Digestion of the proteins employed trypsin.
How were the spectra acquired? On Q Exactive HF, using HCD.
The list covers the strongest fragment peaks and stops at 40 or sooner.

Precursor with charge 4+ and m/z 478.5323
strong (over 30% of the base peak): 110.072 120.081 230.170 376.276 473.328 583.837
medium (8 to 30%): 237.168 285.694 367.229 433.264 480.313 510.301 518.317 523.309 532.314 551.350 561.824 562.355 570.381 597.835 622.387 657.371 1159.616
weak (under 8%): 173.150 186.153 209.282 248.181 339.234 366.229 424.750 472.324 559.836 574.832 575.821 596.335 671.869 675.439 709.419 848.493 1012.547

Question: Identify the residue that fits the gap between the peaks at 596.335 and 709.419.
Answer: The observed gap, 113.084, agrees with the residue mass of leucine or isoleucine (L/I), 113.084.

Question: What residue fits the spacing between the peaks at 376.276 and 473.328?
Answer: The observed gap, 97.052, agrees with the residue mass of proline (P), 97.053.

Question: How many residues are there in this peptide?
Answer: Number of residues: 12.

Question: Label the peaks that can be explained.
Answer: y1 (376.28), y2 (473.33), y2(2+) (237.17), y3 (570.38), y3(2+) (285.69), y5 (848.49), y5(2+) (424.75), b1 (367.23), b3 (596.34), b4 (709.42), b5(2+) (433.26), b7(2+) (532.31), b8(2+) (597.84), b7-18(2+) (523.31), a1 (339.23), imm H (110.07), imm F (120.08), tag ion (230.17)

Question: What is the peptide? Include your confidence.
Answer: (tmt)-HTQIRPTMFPPK(tmt) (secure)

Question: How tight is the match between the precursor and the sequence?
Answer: Using the theoretical m/z of 478.5314, one obtains an error of +1.8 ppm.